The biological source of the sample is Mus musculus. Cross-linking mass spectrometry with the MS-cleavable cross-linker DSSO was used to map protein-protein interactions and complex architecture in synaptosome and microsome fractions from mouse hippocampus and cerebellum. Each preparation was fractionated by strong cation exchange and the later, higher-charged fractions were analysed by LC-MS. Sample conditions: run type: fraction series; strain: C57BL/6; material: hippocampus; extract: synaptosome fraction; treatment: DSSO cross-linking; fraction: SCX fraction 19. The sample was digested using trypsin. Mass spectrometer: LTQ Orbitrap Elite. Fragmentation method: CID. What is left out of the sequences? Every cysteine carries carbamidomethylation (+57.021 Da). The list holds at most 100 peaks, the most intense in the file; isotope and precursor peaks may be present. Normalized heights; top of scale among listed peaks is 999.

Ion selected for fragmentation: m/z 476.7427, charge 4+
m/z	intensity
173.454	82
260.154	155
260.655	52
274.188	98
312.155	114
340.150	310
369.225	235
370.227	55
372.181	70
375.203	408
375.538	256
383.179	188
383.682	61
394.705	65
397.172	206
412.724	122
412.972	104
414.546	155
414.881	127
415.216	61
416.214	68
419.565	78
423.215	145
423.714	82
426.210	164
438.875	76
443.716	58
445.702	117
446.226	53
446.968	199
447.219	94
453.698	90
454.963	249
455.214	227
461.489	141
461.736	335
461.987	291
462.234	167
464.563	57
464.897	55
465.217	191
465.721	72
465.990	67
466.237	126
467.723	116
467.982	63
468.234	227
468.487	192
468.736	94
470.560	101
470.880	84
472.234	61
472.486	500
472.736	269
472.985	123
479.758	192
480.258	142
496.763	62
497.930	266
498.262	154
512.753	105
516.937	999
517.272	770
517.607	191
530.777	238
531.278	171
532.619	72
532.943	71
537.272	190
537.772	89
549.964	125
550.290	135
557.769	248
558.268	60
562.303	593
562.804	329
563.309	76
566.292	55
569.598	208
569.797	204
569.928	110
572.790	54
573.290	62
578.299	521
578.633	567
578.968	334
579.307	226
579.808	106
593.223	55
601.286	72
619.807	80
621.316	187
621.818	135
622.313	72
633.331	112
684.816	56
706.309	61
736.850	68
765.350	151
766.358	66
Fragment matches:
m/z 260.15: y4²⁺
m/z 394.71: y7²⁺ +PGD
m/z 423.22: y8²⁺ +G
m/z 479.76: y9²⁺ +L
m/z 537.27: y10²⁺ +D
m/z 572.79: y11²⁺ +A
m/z 621.32: y12²⁺ +P
m/z 414.55: y12³⁺
m/z 532.62: y15³⁺ +RPT
m/z 578.30: y16³⁺ +H
m/z 416.21: b7²⁺
m/z 447.22: b3-H2O
m/z 372.18: b6-NH3²⁺
m/z 465.22: b8-NH3²⁺
m/z 684.82: b13-NH3²⁺
m/z 472.49: precursor-NH3⁴⁺
m/z 260.66: y4²⁺+i
m/z 414.88: y12³⁺+i
m/z 415.22: y12³⁺+2i
m/z 423.71: y8²⁺+i
m/z 465.72: b8-NH3²⁺+i
m/z 472.74: precursor-NH3⁴⁺+i
m/z 472.99: precursor-NH3⁴⁺+2i
m/z 480.26: y9²⁺+i
m/z 537.77: y10²⁺+i
m/z 573.29: y11²⁺+i
m/z 578.63: y16³⁺+i
m/z 578.97: y16³⁺+2i
m/z 579.31: y16³⁺+3i
m/z 621.82: y12²⁺+i
Best candidate: (carb)-QHRPTPADLGPGDTSRR
Est. probability: 0.60
Measured neutral mass: 1902.942 Da